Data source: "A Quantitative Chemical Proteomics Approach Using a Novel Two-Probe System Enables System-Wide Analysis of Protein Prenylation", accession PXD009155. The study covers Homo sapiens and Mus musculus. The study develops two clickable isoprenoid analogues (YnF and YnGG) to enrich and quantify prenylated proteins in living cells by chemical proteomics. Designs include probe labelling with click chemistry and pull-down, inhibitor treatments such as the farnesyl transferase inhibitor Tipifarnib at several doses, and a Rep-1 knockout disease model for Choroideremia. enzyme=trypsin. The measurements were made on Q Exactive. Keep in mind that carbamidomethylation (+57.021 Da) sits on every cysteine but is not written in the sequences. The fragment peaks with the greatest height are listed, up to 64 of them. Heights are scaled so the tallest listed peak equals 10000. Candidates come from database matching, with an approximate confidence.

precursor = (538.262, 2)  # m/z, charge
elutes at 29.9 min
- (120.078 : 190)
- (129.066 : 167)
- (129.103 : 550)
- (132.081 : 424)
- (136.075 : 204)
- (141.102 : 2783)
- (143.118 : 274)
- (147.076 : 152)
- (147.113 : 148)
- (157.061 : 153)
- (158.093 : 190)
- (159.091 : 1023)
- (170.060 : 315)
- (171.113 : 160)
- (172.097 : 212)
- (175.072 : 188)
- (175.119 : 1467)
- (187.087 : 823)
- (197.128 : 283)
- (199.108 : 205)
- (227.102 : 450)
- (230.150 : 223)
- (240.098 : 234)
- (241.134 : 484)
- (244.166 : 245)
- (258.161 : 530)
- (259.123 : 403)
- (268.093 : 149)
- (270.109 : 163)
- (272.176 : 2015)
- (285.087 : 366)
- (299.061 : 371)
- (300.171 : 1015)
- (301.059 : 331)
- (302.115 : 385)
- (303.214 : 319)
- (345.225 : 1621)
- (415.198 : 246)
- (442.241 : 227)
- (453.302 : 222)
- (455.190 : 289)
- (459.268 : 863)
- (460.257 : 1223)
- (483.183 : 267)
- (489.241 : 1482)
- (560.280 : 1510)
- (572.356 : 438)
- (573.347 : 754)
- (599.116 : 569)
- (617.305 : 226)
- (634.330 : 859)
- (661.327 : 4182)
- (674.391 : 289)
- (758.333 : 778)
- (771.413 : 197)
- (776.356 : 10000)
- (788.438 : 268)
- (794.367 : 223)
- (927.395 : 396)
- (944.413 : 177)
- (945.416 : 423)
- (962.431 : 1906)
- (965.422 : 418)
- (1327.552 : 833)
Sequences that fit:
#1 LWDTAGQER (about even, 50%)
#2 IWDTAGQER (about even, 50%)
Mass alone cannot separate the I and L versions.
Assigned peaks under the best match:
- y7, 776.356
- y6, 661.327
- a2, 272.176
- y8, 962.431
- y5, 560.280
- y4, 489.241
- y1, 175.119
- immonium W, 159.091
- b2, 300.171
- int. WD, 302.115
- b3, 415.198
- y1-NH3, 158.093
- int. AG, 129.066